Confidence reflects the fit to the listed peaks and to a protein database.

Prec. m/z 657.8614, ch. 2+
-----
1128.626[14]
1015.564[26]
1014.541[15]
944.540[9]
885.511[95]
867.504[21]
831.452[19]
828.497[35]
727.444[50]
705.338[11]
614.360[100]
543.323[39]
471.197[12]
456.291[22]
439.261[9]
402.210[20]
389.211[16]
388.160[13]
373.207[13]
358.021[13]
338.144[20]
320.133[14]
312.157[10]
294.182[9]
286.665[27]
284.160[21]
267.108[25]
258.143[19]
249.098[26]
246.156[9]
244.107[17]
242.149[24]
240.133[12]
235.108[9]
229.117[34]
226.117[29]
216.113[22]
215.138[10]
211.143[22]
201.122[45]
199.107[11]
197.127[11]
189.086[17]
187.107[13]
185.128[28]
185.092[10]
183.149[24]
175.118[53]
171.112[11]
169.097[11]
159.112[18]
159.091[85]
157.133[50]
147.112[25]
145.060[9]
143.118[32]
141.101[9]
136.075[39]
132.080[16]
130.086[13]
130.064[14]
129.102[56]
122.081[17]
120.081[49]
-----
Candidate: VSGWGTIASPIAR - secure
Elemental formula: C59H95N17O17 | Error: -0.7 ppm | Explained intensity: 39% | Bonds covered: 9 of 12 | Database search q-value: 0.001 | From protein: Kallikrein-14 (Klk14, Q8CGR5) | Protein positions: 144-156 | Order taken from the database: V1-S2, G3-W4, P10-I11
Ion assignments:
159.091	imm(W)
159.112	a(2)
169.097	b(2)-H2O
175.118	y(1)
187.107	b(2)
226.117	b(3)-H2O
246.156	y(2)
373.207	internal TIAS
388.160	internal SGWG
439.261	y(4)-NH3
456.291	y(4)
543.323	y(5)
614.360	y(6)
727.444	y(7)
828.497	y(8)
867.504	y(9)-H2O
885.511	y(9)

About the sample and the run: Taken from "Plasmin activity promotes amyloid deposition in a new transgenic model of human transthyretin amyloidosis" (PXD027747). The origin of the sample is Mus musculus. The sample was digested using trypsin. Instrument used: Q Exactive. Fragmentation used: HCD.